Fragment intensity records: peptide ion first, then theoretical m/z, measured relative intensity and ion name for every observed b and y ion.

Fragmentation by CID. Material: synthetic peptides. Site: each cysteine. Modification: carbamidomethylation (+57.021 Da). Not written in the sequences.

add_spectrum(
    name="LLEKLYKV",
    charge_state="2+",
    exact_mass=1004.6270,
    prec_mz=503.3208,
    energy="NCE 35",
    msms=[
    (227.1754, 45, "b(2)"),
    (242.6601, 3, "b(4)++"),
    (246.1812, 14, "y(2)"),
    (356.2180, 9, "b(3)"),
    (390.2367, 13, "y(6)++"),
    (409.2445, 13, "y(3)"),
    (444.7813, 51, "b(7)++"),
    (446.7787, 36, "y(7)++"),
    (484.3130, 9, "b(4)"),
    (522.3286, 15, "y(4)"),
    (597.3970, 15, "b(5)"),
    (650.4236, 26, "y(5)"),
    (760.4603, 44, "b(6)"),
    (779.4662, 100, "y(6)"),
    (888.5553, 11, "b(7)"),
    (892.5502, 12, "y(7)")
]
)

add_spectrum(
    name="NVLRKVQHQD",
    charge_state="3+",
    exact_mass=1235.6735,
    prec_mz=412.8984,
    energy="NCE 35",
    msms=[
    (134.0448, 1, "y(1)"),
    (214.1186, 9, "b(2)"),
    (262.1034, 6, "y(2)"),
    (313.6483, 3, "y(5)++"),
    (327.2027, 1, "b(3)"),
    (355.7372, 3, "b(6)++"),
    (377.6957, 1, "y(6)++"),
    (399.1623, 4, "y(3)"),
    (455.7463, 3, "y(7)++"),
    (488.2960, 56, "b(8)++"),
    (512.2883, 100, "y(8)++"),
    (527.2208, 6, "y(4)"),
    (552.3253, 8, "b(9)++"),
    (561.8226, 12, "y(9)++"),
    (611.3987, 2, "b(5)"),
    (626.2892, 2, "y(5)")
]
)

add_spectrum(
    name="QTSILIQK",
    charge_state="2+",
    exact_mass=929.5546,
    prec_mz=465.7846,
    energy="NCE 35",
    msms=[
    (230.1135, 5, "b(2)"),
    (275.1714, 21, "y(2)"),
    (388.2554, 26, "y(3)"),
    (501.3395, 100, "y(4)"),
    (701.4556, 16, "y(6)")
]
)

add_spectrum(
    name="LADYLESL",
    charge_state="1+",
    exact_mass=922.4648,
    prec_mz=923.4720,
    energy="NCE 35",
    msms=[
    (300.1554, 3, "b(3)"),
    (348.1765, 2, "y(3)"),
    (461.2606, 6, "y(4)"),
    (463.2187, 13, "b(4)"),
    (576.3028, 43, "b(5)"),
    (624.3239, 5, "y(5)"),
    (705.3454, 100, "b(6)"),
    (739.3509, 4, "y(6)"),
    (792.3774, 72, "b(7)"),
    (810.3880, 3, "y(7)")
]
)

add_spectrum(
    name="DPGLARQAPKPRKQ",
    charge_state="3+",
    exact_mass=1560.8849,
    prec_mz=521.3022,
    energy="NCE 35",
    msms=[
    (528.3253, 50, "y(4)"),
    (590.3571, 50, "y(10)++"),
    (675.4099, 50, "y(12)++"),
    (708.4152, 100, "b(13)++")
]
)

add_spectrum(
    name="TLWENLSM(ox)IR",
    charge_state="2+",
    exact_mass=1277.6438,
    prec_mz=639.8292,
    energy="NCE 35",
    msms=[
    (215.1390, 4, "b(2)"),
    (288.2030, 13, "y(2)"),
    (401.2183, 7, "b(3)"),
    (435.2384, 11, "y(3)"),
    (522.2704, 42, "y(4)"),
    (530.2609, 7, "b(4)"),
    (532.7633, 100, "y(8)++"),
    (589.3054, 2, "y(9)++"),
    (749.3975, 25, "y(6)"),
    (757.3879, 12, "b(6)"),
    (844.4199, 3, "b(7)"),
    (878.4400, 22, "y(7)"),
    (991.4553, 7, "b(8)"),
    (1064.5193, 26, "y(8)"),
    (1104.5394, 8, "b(9)")
]
)

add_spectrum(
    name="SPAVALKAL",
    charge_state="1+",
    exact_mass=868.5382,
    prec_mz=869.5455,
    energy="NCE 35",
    msms=[
    (256.1292, 2, "b(3)"),
    (331.2340, 4, "y(3)"),
    (355.1976, 5, "b(4)"),
    (426.2347, 22, "b(5)"),
    (444.3181, 5, "y(4)"),
    (515.3552, 5, "y(5)"),
    (539.3188, 56, "b(6)"),
    (614.4236, 5, "y(6)"),
    (667.4138, 32, "b(7)"),
    (685.4607, 3, "y(7)"),
    (738.4509, 100, "b(8)")
]
)

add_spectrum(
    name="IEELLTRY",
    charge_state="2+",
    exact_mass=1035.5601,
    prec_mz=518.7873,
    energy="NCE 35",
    msms=[
    (182.0812, 59, "y(1)"),
    (243.1339, 22, "b(2)"),
    (276.6606, 4, "y(4)++"),
    (338.1823, 13, "y(2)"),
    (372.1765, 16, "b(3)"),
    (397.7240, 7, "y(6)++"),
    (428.2504, 77, "b(7)++"),
    (439.2299, 16, "y(3)"),
    (462.2453, 9, "y(7)++"),
    (485.2606, 12, "b(4)"),
    (552.3140, 17, "y(4)"),
    (598.3447, 10, "b(5)"),
    (665.3981, 9, "y(5)"),
    (699.3923, 6, "b(6)"),
    (794.4407, 41, "y(6)"),
    (855.4935, 100, "b(7)"),
    (923.4833, 4, "y(7)")
]
)

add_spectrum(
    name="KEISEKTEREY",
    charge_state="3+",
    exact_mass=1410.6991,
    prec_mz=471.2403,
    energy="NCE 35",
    msms=[
    (182.0812, 6, "y(1)"),
    (186.1181, 3, "b(3)++"),
    (258.1448, 3, "b(2)"),
    (349.1612, 35, "y(5)++"),
    (358.2029, 2, "b(6)++"),
    (371.2289, 6, "b(3)"),
    (408.7267, 3, "b(7)++"),
    (413.2087, 16, "y(6)++"),
    (458.2609, 5, "b(4)"),
    (467.2249, 6, "y(3)"),
    (521.2460, 14, "y(8)++"),
    (551.2986, 3, "b(9)++"),
    (577.7880, 90, "y(9)++"),
    (587.3035, 13, "b(5)"),
    (596.2675, 24, "y(4)"),
    (615.8199, 21, "b(10)++"),
    (642.3093, 100, "y(10)++"),
    (697.3151, 44, "y(5)"),
    (715.3985, 19, "b(6)"),
    (825.4101, 2, "y(6)")
]
)

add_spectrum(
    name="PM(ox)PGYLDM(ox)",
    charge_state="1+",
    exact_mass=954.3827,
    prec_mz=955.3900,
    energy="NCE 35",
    msms=[
    (557.2276, 1, "y(4)"),
    (562.2330, 5, "b(5)"),
    (675.3171, 9, "b(6)"),
    (711.3018, 100, "y(6)"),
    (790.3440, 24, "b(7)"),
    (858.3372, 1, "y(7)")
]
)

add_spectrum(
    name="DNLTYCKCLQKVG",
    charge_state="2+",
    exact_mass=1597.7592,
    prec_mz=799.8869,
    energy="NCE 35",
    msms=[
    (230.0771, 2, "b(2)"),
    (303.2027, 7, "y(3)"),
    (343.1612, 5, "b(3)"),
    (431.2613, 2, "y(4)"),
    (444.2089, 7, "b(4)"),
    (544.3453, 4, "y(5)"),
    (578.2861, 3, "y(9)++"),
    (584.7599, 1, "b(9)++"),
    (607.2722, 3, "b(5)"),
    (628.8099, 7, "y(10)++"),
    (648.7892, 4, "b(10)++"),
    (685.3520, 10, "y(11)++"),
    (704.3760, 17, "y(6)"),
    (712.8367, 4, "b(11)++"),
    (742.3734, 39, "y(12)++"),
    (762.3709, 100, "b(12)++"),
    (767.3029, 7, "b(6)"),
    (832.4709, 6, "y(7)"),
    (895.3978, 2, "b(7)"),
    (992.5016, 14, "y(8)"),
    (1055.4285, 6, "b(8)"),
    (1155.5649, 13, "y(9)"),
    (1168.5126, 12, "b(9)"),
    (1256.6125, 8, "y(10)"),
    (1296.5712, 26, "b(10)"),
    (1424.6661, 2, "b(11)")
]
)

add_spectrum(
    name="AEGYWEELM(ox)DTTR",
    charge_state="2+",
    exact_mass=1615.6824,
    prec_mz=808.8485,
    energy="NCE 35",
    msms=[
    (258.1085, 7, "b(3)"),
    (276.1666, 6, "y(2)"),
    (377.2143, 17, "y(3)"),
    (421.1718, 12, "b(4)"),
    (492.2412, 34, "y(4)"),
    (598.7662, 20, "y(9)++"),
    (607.2511, 27, "b(5)"),
    (639.2767, 52, "y(5)"),
    (680.2979, 12, "y(10)++"),
    (708.8087, 32, "y(11)++"),
    (736.2937, 23, "b(6)"),
    (752.3607, 57, "y(6)"),
    (773.3300, 9, "y(12)++"),
    (865.3363, 13, "b(7)"),
    (881.4033, 76, "y(7)"),
    (978.4203, 18, "b(8)"),
    (1010.4459, 94, "y(8)"),
    (1125.4557, 17, "b(9)"),
    (1196.5253, 100, "y(9)"),
    (1240.4827, 11, "b(10)"),
    (1341.5304, 7, "b(11)"),
    (1359.5885, 6, "y(10)"),
    (1416.6100, 12, "y(11)"),
    (1442.5780, 3, "b(12)")
]
)

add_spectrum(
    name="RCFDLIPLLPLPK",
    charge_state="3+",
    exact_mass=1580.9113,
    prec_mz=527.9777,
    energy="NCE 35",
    msms=[
    (346.6629, 1, "b(5)++"),
    (389.2653, 100, "y(7)++"),
    (403.2049, 22, "b(6)++"),
    (454.3024, 2, "y(4)"),
    (508.2733, 1, "b(8)++"),
    (564.8154, 2, "b(9)++"),
    (567.3865, 2, "y(5)"),
    (692.3185, 22, "b(5)"),
    (777.5233, 31, "y(7)"),
    (805.4025, 32, "b(6)")
]
)

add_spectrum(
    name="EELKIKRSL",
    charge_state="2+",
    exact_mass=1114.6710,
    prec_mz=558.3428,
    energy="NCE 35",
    msms=[
    (259.0925, 10, "b(2)"),
    (372.7581, 19, "y(6)++"),
    (375.2350, 18, "y(3)"),
    (429.3002, 100, "y(7)++"),
    (449.2794, 7, "b(7)++"),
    (492.7955, 50, "b(8)++"),
    (493.8215, 21, "y(8)++"),
    (500.2715, 3, "b(4)"),
    (503.3300, 54, "y(4)"),
    (613.3555, 9, "b(5)"),
    (616.4141, 70, "y(5)"),
    (741.4505, 2, "b(6)"),
    (744.5090, 25, "y(6)"),
    (857.5931, 8, "y(7)"),
    (984.5837, 2, "b(8)")
]
)